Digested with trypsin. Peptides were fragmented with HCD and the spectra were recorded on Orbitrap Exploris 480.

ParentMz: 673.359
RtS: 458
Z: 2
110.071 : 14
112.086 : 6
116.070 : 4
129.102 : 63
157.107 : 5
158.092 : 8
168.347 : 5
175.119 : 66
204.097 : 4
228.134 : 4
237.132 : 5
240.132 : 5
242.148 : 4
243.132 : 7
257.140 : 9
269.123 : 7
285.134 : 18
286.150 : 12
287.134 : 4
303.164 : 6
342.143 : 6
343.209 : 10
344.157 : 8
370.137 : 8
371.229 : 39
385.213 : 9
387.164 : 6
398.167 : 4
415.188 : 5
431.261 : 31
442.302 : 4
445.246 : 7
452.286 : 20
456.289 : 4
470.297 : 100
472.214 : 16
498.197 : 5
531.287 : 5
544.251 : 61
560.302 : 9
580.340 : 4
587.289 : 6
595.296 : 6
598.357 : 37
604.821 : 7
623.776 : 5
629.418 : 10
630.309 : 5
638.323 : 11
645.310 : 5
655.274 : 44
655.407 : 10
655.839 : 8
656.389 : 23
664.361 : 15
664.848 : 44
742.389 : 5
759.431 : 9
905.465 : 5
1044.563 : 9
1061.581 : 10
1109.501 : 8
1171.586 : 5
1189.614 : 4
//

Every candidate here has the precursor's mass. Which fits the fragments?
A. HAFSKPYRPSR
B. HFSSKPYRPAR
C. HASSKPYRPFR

B, i.e. HFSSKPYRPAR.

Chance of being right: 99%
Peaks accounted for: 110.071 = H immonium, 112.086 = R-NH3 immonium, 157.107 = y1-H2O, 158.092 = y1-NH3, 175.119 = y1, 257.140 = a2, 285.134 = b2, 303.164 = SSK internal, 343.209 = y3, 531.287 = y9²⁺, 587.289 = b5, 604.821 = y10²⁺, 664.361 = p-H2O²⁺, 664.848 = p-NH3²⁺, 742.389 = y6-NH3, 759.431 = y6, 1044.563 = y9-NH3, 1061.581 = y9, 1171.586 = b10